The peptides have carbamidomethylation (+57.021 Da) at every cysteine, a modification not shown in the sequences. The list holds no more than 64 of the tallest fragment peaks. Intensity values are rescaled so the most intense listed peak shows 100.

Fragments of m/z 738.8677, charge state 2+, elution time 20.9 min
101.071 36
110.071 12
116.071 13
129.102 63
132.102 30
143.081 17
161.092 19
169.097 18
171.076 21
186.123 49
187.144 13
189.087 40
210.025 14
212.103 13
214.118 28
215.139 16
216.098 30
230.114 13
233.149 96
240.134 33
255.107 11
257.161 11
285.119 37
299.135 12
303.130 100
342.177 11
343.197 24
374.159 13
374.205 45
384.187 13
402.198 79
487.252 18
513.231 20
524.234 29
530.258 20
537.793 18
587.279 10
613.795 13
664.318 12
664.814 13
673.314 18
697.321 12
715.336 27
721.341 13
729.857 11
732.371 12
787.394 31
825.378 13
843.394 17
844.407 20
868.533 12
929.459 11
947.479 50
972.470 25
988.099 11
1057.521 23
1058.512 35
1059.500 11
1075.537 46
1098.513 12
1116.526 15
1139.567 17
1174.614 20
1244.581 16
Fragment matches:
  132.10 y1+
  233.15 y2+
  947.48 y9+
  1075.54 y10+
  1174.61 y11+
  189.09 b2+
  303.13 b3+
  402.20 b4+
  530.26 b5+
  787.39 b7+
  844.41 b8+
  972.47 b9+
  1116.53 b11+
  1244.58 b12+
  673.31 b13++
  215.14 y2-H2O+
  343.20 y3-H2O+
  487.25 y5-H2O+
  929.46 y9-H2O+
  1057.52 y10-H2O+
  1058.51 y10-NH3+
  171.08 b2-H2O+
  285.12 b3-H2O+
  384.19 b4-H2O+
  513.23 b5-NH3+
  1098.51 b11-H2O+
  613.80 b12-H2O++
  664.32 b13-H2O++
  161.09 a2+
  374.21 a4+
  729.86 precursor-H2O++
  186.12 internal NV-CO
  212.10 internal QT-H2O
  214.12 internal NV
  216.10 internal TN
  230.11 internal QT
  257.16 internal QK
  342.18 internal NVQ
  101.07 imm(Q)
  664.81 b13-H2O++ M+1
Suggested sequence: STNVQKEGQGSQTL (almost certain, 99%)
Chemical formula: C59H101N19O25; Share of listed intensity explained: 73%; Cleavages seen: 10 of 13; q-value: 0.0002; From protein: Proton-coupled zinc antiporter SLC30A9, mitochondrial (SLC30A9, Q6PML9); Taxon: Homo sapiens; Order taken from the database: S1-T2, K6-E7, G10-S11

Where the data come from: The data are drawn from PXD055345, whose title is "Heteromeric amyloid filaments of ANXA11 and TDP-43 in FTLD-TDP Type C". The specimen is from Homo sapiens. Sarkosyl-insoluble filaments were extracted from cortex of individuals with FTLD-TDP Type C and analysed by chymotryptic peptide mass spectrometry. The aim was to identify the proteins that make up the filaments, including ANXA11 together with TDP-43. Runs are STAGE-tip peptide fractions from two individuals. Conditions of this sample: material: prefrontal cortex, sarkosyl-insoluble filament extract; clinical group: FTLD-TDP type C; extract: sarkosyl-insoluble, chymotrypsin digest; fraction: 1. The digesting enzyme was chymotrypsin. Data were collected with HCD fragmentation on Q Exactive Plus.